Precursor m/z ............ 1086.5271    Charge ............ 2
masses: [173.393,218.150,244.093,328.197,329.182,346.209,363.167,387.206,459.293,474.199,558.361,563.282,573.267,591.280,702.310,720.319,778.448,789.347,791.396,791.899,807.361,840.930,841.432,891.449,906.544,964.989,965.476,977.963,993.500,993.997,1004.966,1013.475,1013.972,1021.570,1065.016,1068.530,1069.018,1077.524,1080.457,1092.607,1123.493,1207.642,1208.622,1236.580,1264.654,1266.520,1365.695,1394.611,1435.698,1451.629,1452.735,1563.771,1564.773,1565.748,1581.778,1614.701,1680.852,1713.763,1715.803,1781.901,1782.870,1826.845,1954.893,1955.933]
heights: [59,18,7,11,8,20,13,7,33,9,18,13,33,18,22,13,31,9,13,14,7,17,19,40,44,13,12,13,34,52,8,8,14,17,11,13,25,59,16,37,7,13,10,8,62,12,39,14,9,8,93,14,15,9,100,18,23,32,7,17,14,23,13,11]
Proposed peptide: GEGFTVESTGDADKGYVLQAK [99%]
Chemical formula: C94H146N24O35
Calculated mass: 2171.0382 Da
Bonds covered: 19 of 20
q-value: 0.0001
From protein: Uncharacterized protein (FEAC_18280, A0A0D8FTL5)
Fragment assignments: y2 at 218.15 | y3 at 346.21 | y4 at 459.29 | y5 at 558.36 | y7 at 778.45 | y8 at 906.54 | y9 at 1021.57 | y10 at 1092.61 | y11 at 1207.64 | y12 at 1264.65 | y13 at 1365.70 | y14 at 1452.74 | y15 at 1581.78 | y15^2 at 791.40 | y16 at 1680.85 | y16^2 at 840.93 | y17 at 1781.90 | y17^2 at 891.45 | y18^2 at 964.99 | y19^2 at 993.50 | b3 at 244.09 | b6 at 591.28 | b7 at 720.32 | b8 at 807.36 | b11 at 1080.46 | b13 at 1266.52 | b14 at 1394.61 | b15 at 1451.63 | b16 at 1614.70 | b17 at 1713.76 | b18 at 1826.85 | b19 at 1954.89 | b19^2 at 977.96 | b20^2 at 1013.48 | y3-H2O at 328.20 | y3-NH3 at 329.18 | y14-NH3 at 1435.70 | y15-H2O at 1563.77 | y15-NH3 at 1564.77 | b5-H2O at 474.20 | b6-H2O at 573.27 | b7-H2O at 702.31 | b8-H2O at 789.35 | b20-NH3^2 at 1004.97 | a6 at 563.28 | prec-H2O^2 at 1077.52 | y15^2 M+1 at 791.90 | y16^2 M+1 at 841.43 | y19^2 M+1 at 994.00 | b20^2 M+1 at 1013.97

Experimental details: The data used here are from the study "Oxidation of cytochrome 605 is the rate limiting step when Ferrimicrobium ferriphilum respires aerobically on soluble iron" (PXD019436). This sample is of Ferrimicrobium acidiphilum DSM 19497 origin. Proteolysis was carried out with trypsin. The spectra come from Orbitrap Fusion, and fragmentation was by HCD.